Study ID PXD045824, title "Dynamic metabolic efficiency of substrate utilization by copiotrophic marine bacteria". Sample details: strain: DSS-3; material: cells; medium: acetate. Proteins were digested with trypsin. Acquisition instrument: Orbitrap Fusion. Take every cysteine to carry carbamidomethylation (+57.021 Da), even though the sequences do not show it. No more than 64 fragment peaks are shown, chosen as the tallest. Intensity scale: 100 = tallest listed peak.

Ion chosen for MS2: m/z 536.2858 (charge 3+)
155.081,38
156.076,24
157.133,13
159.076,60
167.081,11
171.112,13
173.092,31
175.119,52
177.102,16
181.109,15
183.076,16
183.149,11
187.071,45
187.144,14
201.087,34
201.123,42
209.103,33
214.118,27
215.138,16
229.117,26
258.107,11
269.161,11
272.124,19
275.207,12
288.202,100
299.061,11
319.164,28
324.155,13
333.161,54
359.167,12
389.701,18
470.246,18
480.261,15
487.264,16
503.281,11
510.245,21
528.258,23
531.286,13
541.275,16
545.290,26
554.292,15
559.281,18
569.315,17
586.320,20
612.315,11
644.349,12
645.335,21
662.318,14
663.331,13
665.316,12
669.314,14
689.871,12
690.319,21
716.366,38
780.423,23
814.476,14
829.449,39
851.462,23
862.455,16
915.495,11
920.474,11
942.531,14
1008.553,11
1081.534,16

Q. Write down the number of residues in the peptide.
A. 15 amino acid residues.

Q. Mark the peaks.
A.
175.119: y1
288.202: y2
531.286: y5
645.335: y6
716.366: y7
829.449: y8
942.531: y9
209.103: b2
528.258: b5
665.316: b6
333.161: b6 2+
389.701: b7 2+
510.245: b5-H2O
324.155: b6-H2O 2+
181.109: a2

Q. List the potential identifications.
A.
* HAFATHLLANGADLR, 99%